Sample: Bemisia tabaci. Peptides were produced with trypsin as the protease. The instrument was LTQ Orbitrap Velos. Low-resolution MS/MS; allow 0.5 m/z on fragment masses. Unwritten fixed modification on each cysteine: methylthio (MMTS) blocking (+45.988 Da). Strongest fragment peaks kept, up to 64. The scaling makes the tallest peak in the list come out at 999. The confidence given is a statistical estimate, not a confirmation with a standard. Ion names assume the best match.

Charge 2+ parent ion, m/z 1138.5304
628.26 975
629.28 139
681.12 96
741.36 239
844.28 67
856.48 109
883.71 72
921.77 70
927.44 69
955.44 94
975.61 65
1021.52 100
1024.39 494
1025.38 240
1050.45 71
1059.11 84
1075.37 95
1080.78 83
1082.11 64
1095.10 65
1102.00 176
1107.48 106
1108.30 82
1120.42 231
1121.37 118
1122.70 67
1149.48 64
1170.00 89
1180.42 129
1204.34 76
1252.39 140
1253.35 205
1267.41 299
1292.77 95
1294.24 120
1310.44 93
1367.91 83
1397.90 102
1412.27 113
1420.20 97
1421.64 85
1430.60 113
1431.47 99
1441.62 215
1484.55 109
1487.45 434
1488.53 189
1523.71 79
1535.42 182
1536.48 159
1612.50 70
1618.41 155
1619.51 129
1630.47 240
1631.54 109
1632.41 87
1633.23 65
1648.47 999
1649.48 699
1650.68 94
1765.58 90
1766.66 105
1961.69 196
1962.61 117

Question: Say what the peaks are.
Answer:
628.26: y6
741.36: y7
856.48: y8
927.44: y9
1024.39: y10
1267.41: y12
1430.60: y13
1487.45: y14
1618.41: y15
1765.58: y16
883.71: y16²⁺
1021.52: y18²⁺
1252.39: b10
1535.42: b13
1648.47: b14
1961.69: b17
1630.47: b14-H2O
1120.42: b9-H2O or y11-H2O
629.28: y6 isotope
1025.38: y10 isotope
1431.47: y13 isotope
1488.53: y14 isotope
1536.48: b13 isotope
1619.51: y15 isotope
1649.48: b14 isotope
1766.66: y16 isotope
1962.61: b17 isotope

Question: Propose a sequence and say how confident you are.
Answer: FSLYFMGYENPADIPTDPAK, probability 0.99